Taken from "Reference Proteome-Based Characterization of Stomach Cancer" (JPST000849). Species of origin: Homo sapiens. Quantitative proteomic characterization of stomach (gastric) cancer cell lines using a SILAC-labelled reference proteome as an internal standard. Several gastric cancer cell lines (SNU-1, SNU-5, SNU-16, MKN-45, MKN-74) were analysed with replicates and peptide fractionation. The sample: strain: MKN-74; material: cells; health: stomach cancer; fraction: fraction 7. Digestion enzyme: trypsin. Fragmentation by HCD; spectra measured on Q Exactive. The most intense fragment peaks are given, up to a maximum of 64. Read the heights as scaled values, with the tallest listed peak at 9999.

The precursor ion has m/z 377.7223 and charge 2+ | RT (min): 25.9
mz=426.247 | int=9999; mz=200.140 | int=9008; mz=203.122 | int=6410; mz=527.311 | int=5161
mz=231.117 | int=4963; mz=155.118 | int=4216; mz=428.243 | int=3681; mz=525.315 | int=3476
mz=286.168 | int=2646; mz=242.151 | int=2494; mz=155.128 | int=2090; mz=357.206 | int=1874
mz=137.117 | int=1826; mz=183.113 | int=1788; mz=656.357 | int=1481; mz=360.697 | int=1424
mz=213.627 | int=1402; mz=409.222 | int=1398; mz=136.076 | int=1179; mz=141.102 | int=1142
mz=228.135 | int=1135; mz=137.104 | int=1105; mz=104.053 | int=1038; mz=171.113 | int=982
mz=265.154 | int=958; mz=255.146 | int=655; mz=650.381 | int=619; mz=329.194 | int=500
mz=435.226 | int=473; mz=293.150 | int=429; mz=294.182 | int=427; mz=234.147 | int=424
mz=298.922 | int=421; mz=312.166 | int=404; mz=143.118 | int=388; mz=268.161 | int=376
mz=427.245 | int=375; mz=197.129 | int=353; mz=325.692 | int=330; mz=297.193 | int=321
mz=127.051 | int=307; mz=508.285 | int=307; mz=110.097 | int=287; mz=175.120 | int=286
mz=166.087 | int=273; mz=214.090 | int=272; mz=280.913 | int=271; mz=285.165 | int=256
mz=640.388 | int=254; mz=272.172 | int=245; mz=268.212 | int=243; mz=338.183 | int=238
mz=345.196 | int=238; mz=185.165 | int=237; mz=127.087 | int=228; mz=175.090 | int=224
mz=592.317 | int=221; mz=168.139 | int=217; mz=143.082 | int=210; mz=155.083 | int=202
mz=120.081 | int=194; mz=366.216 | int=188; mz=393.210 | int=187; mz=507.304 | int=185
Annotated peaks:
mz,ion
155.128,y1 +K[Label:13C(6)15N(2)]
286.168,y2 +M
357.206,y3 +A
428.243,y4 +A
527.311,y5 +V
228.135,b2 +NI
137.117,y1-H2O
200.140,a2
242.151,internal VAA
104.053,imm M
Best match: NIVAAMK[Label:13C(6)15N(2)] - 0.99
PTMs: a heavy SILAC label on K7 | Theoretical neutral mass: 753.4298 Da | Precursor mass error: +0.3 ppm | Share of listed intensity explained: 36% | Backbone bonds with an ion: 5 of 6 | Taxon: Homo sapiens